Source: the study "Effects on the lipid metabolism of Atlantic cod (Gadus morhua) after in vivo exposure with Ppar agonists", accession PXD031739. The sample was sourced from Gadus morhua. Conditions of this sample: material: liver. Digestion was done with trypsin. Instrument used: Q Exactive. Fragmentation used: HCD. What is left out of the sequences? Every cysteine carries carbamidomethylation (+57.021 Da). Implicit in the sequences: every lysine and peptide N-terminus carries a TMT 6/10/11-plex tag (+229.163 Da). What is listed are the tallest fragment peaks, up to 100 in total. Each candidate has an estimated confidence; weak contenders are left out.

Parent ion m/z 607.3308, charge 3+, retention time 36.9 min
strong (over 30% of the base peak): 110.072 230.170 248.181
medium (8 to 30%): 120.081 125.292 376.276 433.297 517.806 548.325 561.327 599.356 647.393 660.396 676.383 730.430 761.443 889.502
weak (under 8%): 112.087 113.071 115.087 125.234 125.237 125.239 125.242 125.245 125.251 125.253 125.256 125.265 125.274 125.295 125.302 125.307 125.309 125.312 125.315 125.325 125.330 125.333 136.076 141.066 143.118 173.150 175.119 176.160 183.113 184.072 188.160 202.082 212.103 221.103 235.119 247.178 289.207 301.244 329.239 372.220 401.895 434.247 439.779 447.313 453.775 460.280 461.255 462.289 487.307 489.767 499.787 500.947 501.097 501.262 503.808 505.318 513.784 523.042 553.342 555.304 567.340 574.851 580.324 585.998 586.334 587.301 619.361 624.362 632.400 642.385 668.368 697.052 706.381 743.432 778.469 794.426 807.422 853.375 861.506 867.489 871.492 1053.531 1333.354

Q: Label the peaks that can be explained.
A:
mz,ion
376.276,y1+
433.297,y2+
548.325,y3+
647.393,y4+
794.426,y5+
329.239,b1+
460.280,b2+
561.327,b3+
660.396,b4+
761.443,b5+
889.502,b6+
513.784,b7++
587.301,b8++
730.430,y5-CH4SO+
867.489,y6-CH4SO+
642.385,b4-H2O+
743.432,b5-H2O+
871.492,b6-H2O+
301.244,a1+
632.400,a4+
861.506,a6+
585.998,precursor-CH4SO+++
110.072,imm(H)
230.170,whole tag
586.334,precursor-CH4SO+++ 13C

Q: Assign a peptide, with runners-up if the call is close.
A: VMTVTQHM[Oxidation]VDGK, almost certain

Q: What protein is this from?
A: Keratin 18a, tandem duplicate 1 (LOC115539991, A0A8C4YVX1), residues 426 to 437.

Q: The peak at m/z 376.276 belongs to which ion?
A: Peak m/z 376.276 -> y1+: the last residue (K), charge 1+.

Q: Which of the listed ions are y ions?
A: y1, y2, y3, y4 and y5.

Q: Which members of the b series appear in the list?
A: b1, b2, b3, b4, b5, b6, b7 and b8.